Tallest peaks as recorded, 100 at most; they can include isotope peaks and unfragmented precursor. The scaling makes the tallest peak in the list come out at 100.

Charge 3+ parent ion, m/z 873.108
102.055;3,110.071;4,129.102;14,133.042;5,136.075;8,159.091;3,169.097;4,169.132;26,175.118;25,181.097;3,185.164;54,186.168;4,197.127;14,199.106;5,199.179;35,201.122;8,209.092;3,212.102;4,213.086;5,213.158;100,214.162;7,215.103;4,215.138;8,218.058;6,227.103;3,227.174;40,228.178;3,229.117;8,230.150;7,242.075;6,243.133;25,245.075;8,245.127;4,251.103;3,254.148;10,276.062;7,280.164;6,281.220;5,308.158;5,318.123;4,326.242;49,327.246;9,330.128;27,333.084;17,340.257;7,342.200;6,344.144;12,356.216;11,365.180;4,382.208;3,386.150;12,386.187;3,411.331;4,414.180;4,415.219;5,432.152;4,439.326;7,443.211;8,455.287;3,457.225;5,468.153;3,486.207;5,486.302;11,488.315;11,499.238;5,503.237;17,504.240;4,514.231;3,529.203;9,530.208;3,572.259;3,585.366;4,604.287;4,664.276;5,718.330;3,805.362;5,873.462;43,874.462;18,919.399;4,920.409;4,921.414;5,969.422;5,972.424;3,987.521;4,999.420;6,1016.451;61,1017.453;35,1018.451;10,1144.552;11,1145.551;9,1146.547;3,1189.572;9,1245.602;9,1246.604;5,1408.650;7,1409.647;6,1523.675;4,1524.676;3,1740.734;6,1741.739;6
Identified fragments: 175.12 y1 | 503.24 y4 | 604.29 y5 | 718.33 y6 | 805.36 y7 | 919.40 y8 | 1016.45 y9 | 1144.55 y10 | 1245.60 y11 | 1408.65 y12 | 1523.68 y13 | 1740.73 y15 | 920.41 y16²⁺ | 213.16 b2 | 326.24 b3 | 439.33 b4 | 318.12 y2-NH3 | 486.21 y4-NH3 | 999.42 y9-NH3 | 185.16 a2 | 411.33 a4 | 169.10 int PA | 169.13 int PV-CO | 181.10 int TP-H2O | 197.13 int PV | 199.11 int TP | 199.18 int LI-CO | 209.09 int EP-H2O | 212.10 int PN | 215.14 int LE-CO | 218.06 int GC(cam) | 227.10 int EP | 227.17 int LI | 230.15 int TK | 243.13 int LE | 254.15 int PVG | 276.06 int C(cam)D | 333.08 int GC(cam)D | 340.26 int LIL | 356.22 int ILE | 414.18 int PVGC(cam) | 432.15 int VGC(cam)D | 529.20 int PVGC(cam)D | 102.06 imm E | 133.04 imm C(cam) | 136.08 imm Y | 186.17 a2 isotope | 214.16 b2 isotope | 228.18 int LI isotope | 327.25 b3 isotope | 504.24 y4 isotope | 530.21 int PVGC(cam)D isotope | 1017.45 y9 isotope | 1018.45 y9 2nd isotope | 1145.55 y10 isotope | 1146.55 y10 2nd isotope | 1246.60 y11 isotope | 1409.65 y12 isotope | 1524.68 y13 isotope | 1741.74 y15 isotope
Likeliest peptide: LVLILEPVGC(cam)DYTKPNSNTPAC(cam)R
Reliability: high
Modified residues: carbamidomethylation on C10 and carbamidomethylation on C22; Calculated mass: 2616.3040 Da; Neutral mass: 2616.302 Da

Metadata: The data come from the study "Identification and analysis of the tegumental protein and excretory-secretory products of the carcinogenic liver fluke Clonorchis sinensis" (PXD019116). The study's record names Rattus norvegicus and Clonorchis sinensis. The sample: time: adult stage. The digest was prepared with trypsin. The mass spectrometer was LTQ Orbitrap Elite.